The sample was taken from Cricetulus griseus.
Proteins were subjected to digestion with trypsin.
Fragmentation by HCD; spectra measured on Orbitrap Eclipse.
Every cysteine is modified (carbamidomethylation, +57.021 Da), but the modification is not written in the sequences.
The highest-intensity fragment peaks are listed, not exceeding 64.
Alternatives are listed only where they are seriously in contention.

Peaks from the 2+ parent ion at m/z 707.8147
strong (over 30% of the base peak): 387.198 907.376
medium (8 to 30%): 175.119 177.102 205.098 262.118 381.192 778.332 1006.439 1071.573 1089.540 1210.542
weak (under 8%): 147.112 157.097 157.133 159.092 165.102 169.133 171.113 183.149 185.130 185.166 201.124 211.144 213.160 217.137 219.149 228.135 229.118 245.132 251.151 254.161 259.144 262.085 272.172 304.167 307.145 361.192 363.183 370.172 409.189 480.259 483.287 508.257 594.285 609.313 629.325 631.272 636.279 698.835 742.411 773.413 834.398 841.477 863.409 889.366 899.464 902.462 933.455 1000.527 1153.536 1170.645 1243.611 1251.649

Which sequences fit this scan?
GFGFVEFEDPRD
Conf.: 99%
Other contenders: -

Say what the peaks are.
177.102 (a2), 201.124 (internal-VE-CO), 205.098 (b2), 229.118 (internal-VE), 254.161 (internal-PR), 262.118 (b3), 304.167 (internal-GFV), 370.172 (y3-NH3), 381.192 (a4), 387.198 (y3), 409.189 (b4), 480.259 (a5), 508.257 (b5), 631.272 (y5), 778.332 (y6), 889.366 (y7-H2O), 907.376 (y7), 1006.439 (y8), 1153.536 (y9), 1210.542 (y10)

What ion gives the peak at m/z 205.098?
The identity of the m/z 205.098 peak is b2: the first 2 residues (GF), charge 1+.

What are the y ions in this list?
y3, y5, y6, y7, y8, y9 and y10.

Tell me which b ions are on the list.
b2, b3, b4 and b5.